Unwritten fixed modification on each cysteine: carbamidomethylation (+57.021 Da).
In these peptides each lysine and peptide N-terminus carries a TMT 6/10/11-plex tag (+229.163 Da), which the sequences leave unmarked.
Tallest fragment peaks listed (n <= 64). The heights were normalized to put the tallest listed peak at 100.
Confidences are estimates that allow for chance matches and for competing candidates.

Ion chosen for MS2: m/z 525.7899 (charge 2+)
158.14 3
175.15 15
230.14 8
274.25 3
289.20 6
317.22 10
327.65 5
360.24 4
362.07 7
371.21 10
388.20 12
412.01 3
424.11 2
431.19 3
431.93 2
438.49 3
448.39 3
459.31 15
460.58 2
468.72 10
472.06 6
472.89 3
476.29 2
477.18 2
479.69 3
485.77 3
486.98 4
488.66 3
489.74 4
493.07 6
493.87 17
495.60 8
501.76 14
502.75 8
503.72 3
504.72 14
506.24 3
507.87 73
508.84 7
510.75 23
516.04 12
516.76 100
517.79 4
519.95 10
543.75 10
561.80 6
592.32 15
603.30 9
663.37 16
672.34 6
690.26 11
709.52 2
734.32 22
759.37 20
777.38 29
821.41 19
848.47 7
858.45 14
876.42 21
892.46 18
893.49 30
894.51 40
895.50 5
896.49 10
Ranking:
  SAAGSSSVR - 0.99
Mods: only the fixed ones
Formula: C39[13C]4H76N13[15N]O16
Calculated monoisotopic mass: 1049.5668 Da
Matched intensity: 45%
Backbone bonds with an ion: 7 of 8
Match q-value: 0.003
Protein's organism: Rattus norvegicus
Neutral mass: 1049.565 Da
Termini: one end was not made by the enzyme
Order not shown by the fragments: G4-S5
Peaks accounted for: 175.15 is y1; 274.25 is y2; 448.39 is y4; 592.32 is y6; 663.37 is y7; 734.32 is y8; 317.22 is b1; 388.20 is b2; 459.31 is b3; 603.30 is b5; 690.26 is b6; 777.38 is b7; 876.42 is b8; 158.14 is y1-17; 371.21 is b2-17; 672.34 is b6-18; 759.37 is b7-18; 858.45 is b8-18; 289.20 is a1; 360.24 is a2; 848.47 is a8; 516.76 is p-18^2+

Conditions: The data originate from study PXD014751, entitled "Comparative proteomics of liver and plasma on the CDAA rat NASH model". Sample source (organism): Rattus norvegicus. Recorded for this sample: strain: Han Wistar (RjHan:WI); time: 12 weeks on diet; diet: CDAA and CSAA animals mixed in one TMT plex. The protease here was trypsin. Note that the data were acquired on Orbitrap Fusion Lumos with CID fragmentation. Fragments were measured at unit resolution, so match them within 0.5 m/z.